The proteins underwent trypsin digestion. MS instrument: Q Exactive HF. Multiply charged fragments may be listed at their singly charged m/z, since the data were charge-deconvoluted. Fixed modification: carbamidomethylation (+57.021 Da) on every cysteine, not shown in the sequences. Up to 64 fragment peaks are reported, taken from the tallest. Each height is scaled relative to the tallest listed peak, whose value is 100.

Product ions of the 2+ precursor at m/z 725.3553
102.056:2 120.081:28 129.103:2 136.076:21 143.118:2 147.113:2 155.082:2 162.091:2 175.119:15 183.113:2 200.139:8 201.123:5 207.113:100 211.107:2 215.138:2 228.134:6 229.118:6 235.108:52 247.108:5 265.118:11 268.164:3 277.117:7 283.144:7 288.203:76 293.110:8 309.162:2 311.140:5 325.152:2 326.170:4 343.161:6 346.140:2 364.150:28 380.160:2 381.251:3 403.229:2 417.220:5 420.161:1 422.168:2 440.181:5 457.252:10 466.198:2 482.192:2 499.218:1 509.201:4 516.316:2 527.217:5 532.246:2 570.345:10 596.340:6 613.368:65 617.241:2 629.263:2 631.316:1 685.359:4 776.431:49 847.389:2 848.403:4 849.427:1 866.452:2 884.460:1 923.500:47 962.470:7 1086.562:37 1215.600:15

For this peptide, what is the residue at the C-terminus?
Arginine [R].

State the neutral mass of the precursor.
The calculation (m/z − 1.00728) × 2 returns 1448.696 Da.

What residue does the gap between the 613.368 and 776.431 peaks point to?
Subtraction gives 163.063, which matches the residue mass of tyrosine (Y) (163.063).

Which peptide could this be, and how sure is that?
SFEYFYPLDLR, near certain, 99%

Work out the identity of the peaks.
207.113 a2, 288.203 y2, 613.368 y5, 235.108 b2, 776.431 y6, 923.500 y7, 1086.562 y8, 364.150 b3, 120.081 imm. F, 136.076 imm. Y, 1215.600 y9, 175.119 y1, 277.117 int(FE), 283.144 int(YF-CO), 229.118 int(LD), 596.340 y5-NH3, 440.181 int(FEY), 527.217 b4, 201.123 int(LD-CO), 311.140 int(YF), 509.201 b4-H2O, 326.170 int(PLD), 346.140 b3-H2O, 403.229 y3, 102.056 imm. E, 516.316 y4, 499.218 a4

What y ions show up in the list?
y1, y2, y3, y4, y5, y6, y7, y8 and y9.

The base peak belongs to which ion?
It is a2 at m/z 207.113: the first 2 residues (SF), charge 1+, minus CO.

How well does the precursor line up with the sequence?
The theoretical m/z is 725.3561, which gives an error of -1.1 ppm.

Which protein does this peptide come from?
leucine--tRNA ligase (VDGE_07663, A0A444S4N3), residues 763 to 773.